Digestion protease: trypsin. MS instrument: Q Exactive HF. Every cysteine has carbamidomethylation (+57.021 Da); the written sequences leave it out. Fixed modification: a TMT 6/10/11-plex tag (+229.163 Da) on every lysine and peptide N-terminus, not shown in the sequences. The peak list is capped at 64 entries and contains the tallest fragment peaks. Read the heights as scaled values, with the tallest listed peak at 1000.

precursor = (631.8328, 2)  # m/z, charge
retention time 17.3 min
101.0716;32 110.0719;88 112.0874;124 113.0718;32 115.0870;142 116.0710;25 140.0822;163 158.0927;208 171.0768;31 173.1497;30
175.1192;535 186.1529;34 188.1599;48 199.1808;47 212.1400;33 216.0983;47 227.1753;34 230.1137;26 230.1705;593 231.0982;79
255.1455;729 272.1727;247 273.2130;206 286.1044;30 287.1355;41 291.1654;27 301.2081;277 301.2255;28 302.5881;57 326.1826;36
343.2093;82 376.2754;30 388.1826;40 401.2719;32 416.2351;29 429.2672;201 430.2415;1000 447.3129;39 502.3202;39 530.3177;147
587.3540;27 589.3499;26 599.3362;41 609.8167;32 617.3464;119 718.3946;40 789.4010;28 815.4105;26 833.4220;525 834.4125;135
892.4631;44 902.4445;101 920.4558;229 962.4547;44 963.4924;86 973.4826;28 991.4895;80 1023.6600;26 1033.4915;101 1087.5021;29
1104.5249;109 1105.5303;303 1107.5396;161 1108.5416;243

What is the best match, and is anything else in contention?
AQTSTDSAPR - 0.99

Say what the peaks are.
Q immonium = 101.0716, R-NH3 immonium = 112.0874, y1-NH3 = 158.0927, y1 = 175.1192, int QT = 230.1137, whole tag = 230.1705, y2-NH3 = 255.1455, y2 = 272.1727, a1 = 273.2130, b1 = 301.2081, y3-NH3 = 326.1826, y3 = 343.2093, a2 = 401.2719, b2 = 429.2672, y4 = 430.2415, a3 = 502.3202, b3 = 530.3177, a4 = 589.3499, b4-H2O = 599.3362, b4 = 617.3464, b5 = 718.3946, b6-H2O = 815.4105, b6 = 833.4220, a7 = 892.4631, b7-H2O = 902.4445, b7 = 920.4558, y9 = 962.4547, a8 = 963.4924, b8-H2O = 973.4826, b8 = 991.4895

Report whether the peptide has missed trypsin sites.
The peptide contains none.

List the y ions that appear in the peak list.
y1, y2, y3, y4 and y9.

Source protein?
SURP and G-patch domain-containing protein 1 (Sugp1, Q8CH02), residues 98 to 107.

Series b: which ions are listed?
b1, b2, b3, b4, b5, b6, b7 and b8.